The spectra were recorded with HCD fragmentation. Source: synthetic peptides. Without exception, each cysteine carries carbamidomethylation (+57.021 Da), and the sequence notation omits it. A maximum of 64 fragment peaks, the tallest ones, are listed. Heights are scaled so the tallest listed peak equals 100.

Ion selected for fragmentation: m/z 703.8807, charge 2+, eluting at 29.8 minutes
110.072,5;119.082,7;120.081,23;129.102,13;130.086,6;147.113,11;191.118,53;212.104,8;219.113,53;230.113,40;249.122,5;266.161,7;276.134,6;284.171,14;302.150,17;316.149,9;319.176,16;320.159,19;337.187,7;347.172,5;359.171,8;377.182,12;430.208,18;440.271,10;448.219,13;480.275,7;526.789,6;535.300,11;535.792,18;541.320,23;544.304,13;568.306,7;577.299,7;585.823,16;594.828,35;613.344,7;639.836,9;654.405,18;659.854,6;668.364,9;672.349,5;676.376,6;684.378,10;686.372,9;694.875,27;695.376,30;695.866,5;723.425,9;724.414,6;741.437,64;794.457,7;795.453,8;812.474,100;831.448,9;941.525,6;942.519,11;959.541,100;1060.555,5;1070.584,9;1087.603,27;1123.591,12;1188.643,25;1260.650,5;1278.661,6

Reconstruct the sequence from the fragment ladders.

The uncharged mass of the precursor at m/z 703.8807 (2+) is 1405.747 Da.

The y ladder begins at 19.018 (water plus a proton) and is read from the C-terminus:
y1 147.113: +128.095 = K
y2 284.171: +137.058 = H
y3 440.271: +156.100 = R
y4 541.320: +101.049 = T
y5 654.405: +113.085 = L/I
y6 741.437: +87.032 = S
y7 812.474: +71.037 = A
y8 959.541: +147.067 = F
y9 1087.603: +128.062 = Q
y10 1188.643: +101.040 = T
Last y -> MH+ (whole peptide): 218.11 = a gap, perhaps A + F

b ladder as read from the N-terminus, with a proton (1.007) as the base:
b2 219.113: +218.106 = a gap, perhaps A + F
b3 320.159: +101.046 = T
b4 448.219: +128.060 = Q
b? 1123.591: +675.372 = a stretch of undetermined residues
b? 1260.650: +137.059 = H
Gap between the last b ion and the whole peptide (MH+, less water): 128.09 = K

These steps get as far as {218.106}TQFASLTRHK, leaving the gaps open. Leu and Ile weigh the same, so both are written L.

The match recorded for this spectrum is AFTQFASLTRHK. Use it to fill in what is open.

AF weighs 218.106, for the gap of 218.106.
The peptide's calculated mass is 1405.747 Da.

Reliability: firm, 99%
Peak identities:
812.474: y7
959.541: y8
741.437: y6
191.118: a2
219.113: b2
230.113: internal-TQ
594.828: y10²⁺
695.376: precursor-H2O²⁺ M+1
694.875: precursor-H2O²⁺
1087.603: y9
1188.643: y10
120.081: imm F
541.320: y4
320.159: b3
654.405: y5
535.792: y9-NH3²⁺
430.208: b4-H2O
302.150: b3-H2O
585.823: y10-H2O²⁺
284.171: y2
448.219: b4
129.102: y1-H2O
544.304: y9²⁺
377.182: internal-FTQ
1123.591: b10
535.300: y9-H2O²⁺
942.519: y8-NH3
147.113: y1
440.271: y3
668.364: y11²⁺
723.425: y6-H2O
795.453: y7-NH3
212.104: internal-TQ-H2O
359.171: internal-FTQ-H2O
480.275: y8²⁺
794.457: y7-H2O
266.161: y2-H2O
659.854: y11-NH3²⁺
941.525: y8-H2O
276.134: internal-QF
130.086: y1-NH3
724.414: y6-NH3
110.072: imm H
249.122: internal-FT
347.172: internal-QFA
1260.650: b11